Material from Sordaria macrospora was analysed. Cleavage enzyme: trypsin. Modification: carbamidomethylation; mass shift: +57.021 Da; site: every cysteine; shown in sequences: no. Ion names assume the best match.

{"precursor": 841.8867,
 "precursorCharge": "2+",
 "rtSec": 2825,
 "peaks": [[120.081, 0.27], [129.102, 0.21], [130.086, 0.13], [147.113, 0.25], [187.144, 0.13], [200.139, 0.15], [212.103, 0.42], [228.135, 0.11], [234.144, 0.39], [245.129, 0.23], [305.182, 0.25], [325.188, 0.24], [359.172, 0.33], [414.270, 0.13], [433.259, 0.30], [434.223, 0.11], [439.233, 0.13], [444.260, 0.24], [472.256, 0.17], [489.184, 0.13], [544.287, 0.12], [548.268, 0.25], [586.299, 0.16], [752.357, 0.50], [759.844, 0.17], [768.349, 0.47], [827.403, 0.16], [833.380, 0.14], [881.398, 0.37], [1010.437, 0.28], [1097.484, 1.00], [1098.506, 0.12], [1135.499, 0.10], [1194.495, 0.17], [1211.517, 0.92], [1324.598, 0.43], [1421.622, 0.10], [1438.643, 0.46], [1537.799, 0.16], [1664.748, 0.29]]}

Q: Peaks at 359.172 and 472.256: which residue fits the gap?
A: Gap 113.084: leucine or isoleucine (L/I), residue mass 113.084.

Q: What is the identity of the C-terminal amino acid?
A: The residue is lysine (K).

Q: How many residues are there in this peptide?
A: Its length is 15 residues.

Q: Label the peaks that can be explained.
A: 147.113 y1 +K | 234.144 y2 +S | 305.182 y3 +A | 434.223 y4 +E | 548.268 y5 +N | 752.357 y7 +GF | 881.398 y8 +E | 1010.437 y9 +E | 1097.484 y10 +S | 1211.517 y11 +N | 1324.598 y12 +L | 1438.643 y13 +N | 768.349 y14^2+ +P | 245.129 b2 +FP | 359.172 b3 +N | 472.256 b4 +L | 586.299 b5 +N | 1135.499 b10 | 129.102 y1-H2O | 130.086 y1-NH3 | 1194.495 y11-NH3 | 1421.622 y13-NH3 | 759.844 y14-NH3^2+ | 444.260 a4 | 833.380 p-NH3^2+ | 200.139 internal NL-CO | 212.103 internal PN | 228.135 internal NL | 325.188 internal PNL | 120.081 immonium F

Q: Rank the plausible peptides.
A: FPNLNSEEGFNEASK
Reliability: 0.99

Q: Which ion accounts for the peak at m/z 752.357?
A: Peak m/z 752.357 -> y7: the last 7 residues (GFNEASK), charge 1+.

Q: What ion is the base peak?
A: The annotation at m/z 1097.484 is y10, which stands for the last 10 residues (SEEGFNEASK), charge 1+.